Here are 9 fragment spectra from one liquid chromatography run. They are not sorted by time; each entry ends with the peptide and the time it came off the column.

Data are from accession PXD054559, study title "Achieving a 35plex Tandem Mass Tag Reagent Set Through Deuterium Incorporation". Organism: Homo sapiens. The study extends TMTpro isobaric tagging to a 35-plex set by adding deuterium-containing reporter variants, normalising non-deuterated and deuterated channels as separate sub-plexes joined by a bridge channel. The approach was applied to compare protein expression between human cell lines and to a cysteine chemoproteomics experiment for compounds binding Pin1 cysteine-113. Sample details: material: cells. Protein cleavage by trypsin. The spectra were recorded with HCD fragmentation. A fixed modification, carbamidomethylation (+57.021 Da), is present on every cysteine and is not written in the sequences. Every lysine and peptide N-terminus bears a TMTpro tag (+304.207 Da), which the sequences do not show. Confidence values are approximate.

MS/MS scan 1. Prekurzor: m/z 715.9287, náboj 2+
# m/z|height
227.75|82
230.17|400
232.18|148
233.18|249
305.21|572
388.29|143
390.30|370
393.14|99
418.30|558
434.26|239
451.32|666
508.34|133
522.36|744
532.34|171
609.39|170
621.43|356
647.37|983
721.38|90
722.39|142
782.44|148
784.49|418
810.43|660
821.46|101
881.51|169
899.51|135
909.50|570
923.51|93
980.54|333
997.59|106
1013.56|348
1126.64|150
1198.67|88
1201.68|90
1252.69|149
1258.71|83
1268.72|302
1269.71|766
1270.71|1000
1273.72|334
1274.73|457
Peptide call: INEYVGK (85%)
Peak assignments: cleaved tag (305.21), a1 (390.30), b1 (418.30), y1 (451.32), y2 (508.34), b2 (532.34), y5-H2O (881.51), y5 (899.51), b5 (923.51), b6 (980.54), y6 (1013.56)
Retention time: 38.8 min

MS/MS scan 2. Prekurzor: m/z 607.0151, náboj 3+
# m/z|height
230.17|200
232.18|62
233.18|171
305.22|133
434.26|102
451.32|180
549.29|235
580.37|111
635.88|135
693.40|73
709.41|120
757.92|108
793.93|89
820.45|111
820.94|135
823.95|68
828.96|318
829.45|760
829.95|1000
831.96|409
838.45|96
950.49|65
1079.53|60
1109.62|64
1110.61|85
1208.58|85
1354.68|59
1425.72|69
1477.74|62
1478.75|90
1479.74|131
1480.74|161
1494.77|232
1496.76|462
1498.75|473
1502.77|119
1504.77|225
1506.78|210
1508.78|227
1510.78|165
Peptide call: EDKEEEK (99%)
Peak assignments: cleaved tag (305.22), b1 (434.26), y1 (451.32), b2 (549.29), y2 (580.37), y5^2 (635.88), y6^2 (693.40), y3 (709.41), y4 (838.45)
Retention time: 13.5 min

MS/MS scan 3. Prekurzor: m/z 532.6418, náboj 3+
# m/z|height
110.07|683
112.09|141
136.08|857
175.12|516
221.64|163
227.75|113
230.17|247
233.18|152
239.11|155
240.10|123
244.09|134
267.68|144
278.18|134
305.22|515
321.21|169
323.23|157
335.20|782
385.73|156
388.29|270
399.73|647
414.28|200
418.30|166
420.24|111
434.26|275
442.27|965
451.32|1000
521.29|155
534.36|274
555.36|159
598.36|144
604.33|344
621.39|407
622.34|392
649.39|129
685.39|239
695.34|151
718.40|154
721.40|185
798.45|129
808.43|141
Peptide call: HINELSM[Oxidation]K (99%)
Peak assignments: Imm-H (110.07), b1^2 (221.64), internal-NE (244.09), b2^2 (278.18), cleaved tag (305.22), b3^2 (335.20), b4^2 (399.73), a1 (414.28), b1 (442.27), y1 (451.32), y6^2 (521.29), y2-CH4SO (534.36), b2 (555.36), y2 (598.36), y3-CH4SO (621.39), y3 (685.39), b4 (798.45)
Retention time: 21.4 min

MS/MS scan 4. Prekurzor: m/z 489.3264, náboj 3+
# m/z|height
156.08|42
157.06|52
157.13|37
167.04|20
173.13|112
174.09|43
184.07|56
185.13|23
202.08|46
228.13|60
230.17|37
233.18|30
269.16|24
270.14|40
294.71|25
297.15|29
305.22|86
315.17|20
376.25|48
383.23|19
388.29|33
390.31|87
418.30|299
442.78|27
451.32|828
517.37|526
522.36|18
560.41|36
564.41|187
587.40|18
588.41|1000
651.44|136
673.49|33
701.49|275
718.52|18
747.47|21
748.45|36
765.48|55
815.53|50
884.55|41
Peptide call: LVALNSLK (99%)
Peak assignments: internal-AL-CO (157.13), internal-NS-CO (174.09), internal-NS-H2O (184.07), internal-AL (185.13), internal-NS (202.08), internal-LN (228.13), internal-LNS-H2O (297.15), cleaved tag (305.22), internal-LNS (315.17), a1 (390.31), b1 (418.30), y1 (451.32), b2 (517.37), a3 (560.41), y2 (564.41), b3 (588.41), y3 (651.44), a4 (673.49), b4 (701.49), y4-H2O (747.47), y4-NH3 (748.45), y4 (765.48), b5 (815.53), b6-H2O (884.55)
Retention time: 69.2 min

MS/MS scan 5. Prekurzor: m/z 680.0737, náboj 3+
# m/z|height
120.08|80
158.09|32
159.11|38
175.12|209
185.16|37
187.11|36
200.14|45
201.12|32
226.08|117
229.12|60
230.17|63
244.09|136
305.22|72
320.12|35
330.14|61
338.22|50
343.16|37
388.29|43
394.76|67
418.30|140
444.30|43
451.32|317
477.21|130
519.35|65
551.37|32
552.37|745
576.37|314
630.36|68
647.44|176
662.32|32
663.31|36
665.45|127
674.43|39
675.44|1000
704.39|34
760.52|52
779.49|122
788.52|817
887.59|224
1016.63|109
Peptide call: LTGVIVENENITK (99%)
Peak assignments: internal-VE-CO (201.12), internal-EN-H2O (226.08), internal-VE (229.12), internal-EN (244.09), cleaved tag (305.22), internal-VEN (343.16), b1 (418.30), y1 (451.32), b2 (519.35), y2 (552.37), b3 (576.37), y3-H2O (647.44), y3 (665.45), b4 (675.44), a5 (760.52), y4 (779.49), b5 (788.52), b6 (887.59), b7 (1016.63)
Retention time: 65.2 min

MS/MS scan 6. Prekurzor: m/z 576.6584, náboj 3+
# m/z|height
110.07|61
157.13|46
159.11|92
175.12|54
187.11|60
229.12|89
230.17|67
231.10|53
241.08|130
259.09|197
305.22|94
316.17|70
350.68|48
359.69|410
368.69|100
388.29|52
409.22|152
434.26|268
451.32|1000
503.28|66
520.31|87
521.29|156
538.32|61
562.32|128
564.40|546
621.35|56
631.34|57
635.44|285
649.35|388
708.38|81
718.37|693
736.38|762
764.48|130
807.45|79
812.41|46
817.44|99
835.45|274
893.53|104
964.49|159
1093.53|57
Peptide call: ESQSVEEALK (99%)
Peak assignments: internal-SV-CO (159.11), internal-SV (187.11), internal-VE (229.12), internal-EE-CO (231.10), internal-EE-H2O (241.08), internal-EE (259.09), cleaved tag (305.22), b1 (434.26), y1 (451.32), b2-H2O (503.28), b2 (521.29), y2 (564.40), a3 (621.35), b3-H2O (631.34), y3 (635.44), b3 (649.35), a4 (708.38), b4-H2O (718.37), b4 (736.38), y4 (764.48), a5 (807.45), b5-H2O (817.44), b5 (835.45), y5 (893.53), b6 (964.49), b7 (1093.53)
Retention time: 35.3 min

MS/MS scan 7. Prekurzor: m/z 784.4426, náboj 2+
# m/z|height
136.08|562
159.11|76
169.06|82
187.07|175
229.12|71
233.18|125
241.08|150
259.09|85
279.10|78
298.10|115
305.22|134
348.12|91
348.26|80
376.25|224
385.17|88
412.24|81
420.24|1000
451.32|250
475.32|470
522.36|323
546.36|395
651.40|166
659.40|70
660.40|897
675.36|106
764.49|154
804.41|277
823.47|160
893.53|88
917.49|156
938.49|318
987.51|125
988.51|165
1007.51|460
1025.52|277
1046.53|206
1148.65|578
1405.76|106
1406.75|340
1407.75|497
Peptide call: DPSAELEAK (99%)
Peak assignments: cleaved tag (305.22), internal-PSAE (385.17), b1 (420.24), y1 (451.32), y2 (522.36), y3 (651.40), b4 (675.36), y4 (764.49), b5 (804.41), y5 (893.53), b6 (917.49), b7 (1046.53), y8 (1148.65)
Retention time: 32.0 min

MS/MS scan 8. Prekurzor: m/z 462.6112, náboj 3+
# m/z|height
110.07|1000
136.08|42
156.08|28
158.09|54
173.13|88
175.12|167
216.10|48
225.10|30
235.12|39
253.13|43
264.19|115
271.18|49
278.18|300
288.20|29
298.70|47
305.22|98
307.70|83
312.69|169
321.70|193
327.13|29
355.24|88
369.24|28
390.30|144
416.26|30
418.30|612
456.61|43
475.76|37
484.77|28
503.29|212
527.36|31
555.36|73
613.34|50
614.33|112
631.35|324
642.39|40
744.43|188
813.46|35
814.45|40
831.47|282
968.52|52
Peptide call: LHSLQSQLR (99%)
Peak assignments: Imm-H (110.07), y1-NH3 (158.09), y1 (175.12), internal-QS (216.10), internal-HS (225.10), y2-NH3 (271.18), b2^2 (278.18), y2 (288.20), cleaved tag (305.22), b3-H2O^2 (312.69), b3^2 (321.70), b4-H2O^2 (369.24), a1 (390.30), y3 (416.26), b1 (418.30), prec-H2O^3 (456.61), y8-H2O^2 (475.76), y8^2 (484.77), y4 (503.29), a2 (527.36), b2 (555.36), y5-H2O (613.34), y5-NH3 (614.33), y5 (631.35), b3 (642.39), y6 (744.43), y7-H2O (813.46), y7-NH3 (814.45), y7 (831.47), y8 (968.52)
Retention time: 24.7 min

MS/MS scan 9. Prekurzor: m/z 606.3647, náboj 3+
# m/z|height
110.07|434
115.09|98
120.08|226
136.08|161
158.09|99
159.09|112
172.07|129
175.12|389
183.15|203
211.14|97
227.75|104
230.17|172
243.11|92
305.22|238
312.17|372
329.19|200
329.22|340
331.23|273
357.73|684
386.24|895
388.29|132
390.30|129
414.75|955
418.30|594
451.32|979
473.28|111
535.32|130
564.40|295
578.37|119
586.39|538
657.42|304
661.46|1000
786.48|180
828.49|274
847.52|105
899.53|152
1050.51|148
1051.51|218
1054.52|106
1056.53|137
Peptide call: LPAAGGGAAGEPLK (99%)
Peak assignments: internal-GGG (172.07), internal-AGGG (243.11), cleaved tag (305.22), y3^2 (331.23), a1 (390.30), b1 (418.30), y1 (451.32), y2 (564.40), b3 (586.39), b4 (657.42), y3 (661.46), b7 (828.49), y5 (847.52), b8 (899.53)
Retention time: 46.8 min